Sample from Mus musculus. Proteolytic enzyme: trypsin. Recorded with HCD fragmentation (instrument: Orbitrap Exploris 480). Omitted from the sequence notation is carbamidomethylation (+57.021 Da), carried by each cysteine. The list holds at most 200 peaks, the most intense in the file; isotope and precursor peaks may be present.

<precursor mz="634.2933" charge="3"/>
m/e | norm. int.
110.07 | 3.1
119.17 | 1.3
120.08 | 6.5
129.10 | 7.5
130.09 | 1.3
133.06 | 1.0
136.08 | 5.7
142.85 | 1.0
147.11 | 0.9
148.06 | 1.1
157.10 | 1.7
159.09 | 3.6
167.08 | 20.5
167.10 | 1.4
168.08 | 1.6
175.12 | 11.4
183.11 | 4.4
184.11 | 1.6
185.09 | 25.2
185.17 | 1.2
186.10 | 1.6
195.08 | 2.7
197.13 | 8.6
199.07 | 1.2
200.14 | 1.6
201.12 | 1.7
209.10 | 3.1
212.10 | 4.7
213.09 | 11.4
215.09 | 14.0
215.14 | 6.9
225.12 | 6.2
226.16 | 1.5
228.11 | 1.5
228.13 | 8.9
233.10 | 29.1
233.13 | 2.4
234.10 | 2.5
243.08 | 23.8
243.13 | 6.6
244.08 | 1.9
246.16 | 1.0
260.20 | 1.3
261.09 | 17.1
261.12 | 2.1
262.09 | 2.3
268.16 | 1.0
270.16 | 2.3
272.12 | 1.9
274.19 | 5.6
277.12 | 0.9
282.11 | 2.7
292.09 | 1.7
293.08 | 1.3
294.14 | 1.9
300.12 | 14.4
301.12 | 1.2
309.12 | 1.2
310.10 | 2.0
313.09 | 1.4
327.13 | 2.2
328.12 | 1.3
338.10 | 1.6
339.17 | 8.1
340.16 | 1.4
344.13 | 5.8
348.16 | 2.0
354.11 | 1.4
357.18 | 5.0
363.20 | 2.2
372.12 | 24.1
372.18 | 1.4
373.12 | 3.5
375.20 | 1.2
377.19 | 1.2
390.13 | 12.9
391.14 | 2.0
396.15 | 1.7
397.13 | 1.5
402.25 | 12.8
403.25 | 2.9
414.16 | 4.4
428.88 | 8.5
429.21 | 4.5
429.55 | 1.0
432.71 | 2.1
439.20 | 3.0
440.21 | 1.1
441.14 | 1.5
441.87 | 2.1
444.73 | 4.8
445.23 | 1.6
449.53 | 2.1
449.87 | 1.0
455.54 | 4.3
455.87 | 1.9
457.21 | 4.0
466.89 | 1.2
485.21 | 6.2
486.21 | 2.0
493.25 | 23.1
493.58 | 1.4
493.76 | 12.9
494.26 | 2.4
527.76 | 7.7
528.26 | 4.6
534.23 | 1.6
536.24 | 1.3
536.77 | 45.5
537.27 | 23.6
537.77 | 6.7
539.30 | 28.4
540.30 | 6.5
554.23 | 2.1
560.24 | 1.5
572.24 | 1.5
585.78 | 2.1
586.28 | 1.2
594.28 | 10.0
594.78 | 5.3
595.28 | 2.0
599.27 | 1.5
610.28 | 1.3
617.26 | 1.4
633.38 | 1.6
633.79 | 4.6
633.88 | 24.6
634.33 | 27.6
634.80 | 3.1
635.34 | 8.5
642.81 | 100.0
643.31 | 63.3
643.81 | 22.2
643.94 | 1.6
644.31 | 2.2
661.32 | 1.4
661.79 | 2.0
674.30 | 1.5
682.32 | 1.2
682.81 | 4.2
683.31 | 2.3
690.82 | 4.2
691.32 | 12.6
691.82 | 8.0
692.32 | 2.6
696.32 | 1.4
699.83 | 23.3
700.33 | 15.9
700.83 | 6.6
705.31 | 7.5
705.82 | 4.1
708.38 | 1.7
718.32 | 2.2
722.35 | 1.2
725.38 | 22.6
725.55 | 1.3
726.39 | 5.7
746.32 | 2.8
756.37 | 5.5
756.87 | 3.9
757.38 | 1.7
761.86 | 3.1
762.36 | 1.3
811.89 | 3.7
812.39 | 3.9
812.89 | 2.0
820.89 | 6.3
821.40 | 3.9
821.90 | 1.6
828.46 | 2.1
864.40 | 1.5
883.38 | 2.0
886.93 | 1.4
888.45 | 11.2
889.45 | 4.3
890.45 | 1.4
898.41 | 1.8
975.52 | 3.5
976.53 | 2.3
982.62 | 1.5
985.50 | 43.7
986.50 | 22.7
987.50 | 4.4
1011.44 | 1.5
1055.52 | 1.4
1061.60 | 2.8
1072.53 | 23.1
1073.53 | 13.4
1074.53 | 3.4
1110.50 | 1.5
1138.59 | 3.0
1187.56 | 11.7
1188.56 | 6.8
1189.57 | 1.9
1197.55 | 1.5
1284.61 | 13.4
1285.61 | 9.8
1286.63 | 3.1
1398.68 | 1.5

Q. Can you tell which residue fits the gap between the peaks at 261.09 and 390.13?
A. The difference is 129.04, which corresponds to glutamate (E), residue mass 129.04.

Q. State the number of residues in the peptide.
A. It contains 15 residues.

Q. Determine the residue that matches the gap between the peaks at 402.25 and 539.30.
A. Peak-to-peak difference 137.05; matches histidine (H), residue mass 137.06.

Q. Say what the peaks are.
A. 110.07 imm. H, 136.08 imm. Y, 157.10 internal SP-CO, 159.09 imm. W, 167.08 internal SP-H2O, 168.08 internal SP-H2O M+1, 175.12 y1, 184.11 internal NP-CO, 185.09 internal SP, 186.10 internal SP M+1, 200.14 internal LN-CO, 212.10 internal NP, 213.09 internal PD, 215.14 internal EL-CO, 225.12 internal EL-H2O, 228.13 internal LN, 233.10 a2, 233.13 internal PY-CO, 234.10 a2 M+1, 243.08 b2-H2O, 243.13 internal EL, 244.08 b2-H2O M+1, 261.09 b2, 261.12 internal PY, 262.09 b2 M+1, 270.16 y4 2+, 274.19 y2, 282.11 internal PDS-H2O, 300.12 internal PDS, 301.12 internal PDS M+1, 327.13 internal NPD, 339.17 internal ELN-H2O, 348.16 internal SPY, 357.18 internal ELN, 363.20 y5 2+, 372.12 b3-H2O, 373.12 b3-H2O M+1, 390.13 b3, 391.14 b3 M+1, 402.25 y3, 403.25 y3 M+1, 414.16 internal NPDS, 444.73 y6 2+, 445.23 y6 2+ M+1, 485.21 b4-H2O, 486.21 b4-H2O M+1, 493.25 y7 2+, 493.76 y7 2+ M+1, 494.26 y7 2+ M+2, 527.76 y8-H2O 2+, 528.26 y8-H2O 2+ M+1, 534.23 internal SPYW, 536.77 y8 2+, 537.27 y8 2+ M+1, 537.77 y8 2+ M+2, 539.30 y4, 540.30 y4 M+1, 560.24 internal PDSPY, 594.28 y9 2+, 594.78 y9 2+ M+1, 595.28 y9 2+ M+2, 617.26 b5, 642.81 y10 2+, 643.31 y10 2+ M+1, 643.81 y10 2+ M+2, 644.31 y10 2+ M+3, 690.82 y11-H2O 2+, 691.32 y11-NH3 2+, 691.82 y11-NH3 2+ M+1, 692.32 y11-NH3 2+ M+2, 699.83 y11 2+, 700.33 y11 2+ M+1, 700.83 y11 2+ M+2, 725.38 y5, 726.39 y5 M+1, 746.32 internal PDSPYW, 756.37 y12 2+, 756.87 y12 2+ M+1, 757.38 y12 2+ M+2, 811.89 y13-H2O 2+, 812.39 y13-H2O 2+ M+1, 812.89 y13-H2O 2+ M+2, 820.89 y13 2+, 821.40 y13 2+ M+1, 821.90 y13 2+ M+2, 888.45 y6, 889.45 y6 M+1, 890.45 y6 M+2, 985.50 y7, 986.50 y7 M+1, 987.50 y7 M+2, 1072.53 y8, 1073.53 y8 M+1, 1074.53 y8 M+2, 1187.56 y9, 1188.56 y9 M+1, 1189.57 y9 M+2, 1284.61 y10, 1285.61 y10 M+1, 1286.63 y10 M+2

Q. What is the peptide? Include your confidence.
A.
1. EMELNPDSPYWHQVR 0.99

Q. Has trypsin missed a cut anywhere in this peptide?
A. No.

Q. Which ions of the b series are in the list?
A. b2, b3 and b5.

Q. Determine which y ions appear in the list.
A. y1, y2, y3, y4, y5, y6, y7, y8, y9, y10, y11, y12 and y13.

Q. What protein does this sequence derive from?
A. Putative phospholipase B-like 2 (Plbd2, Q3TCN2), residues 174 to 188.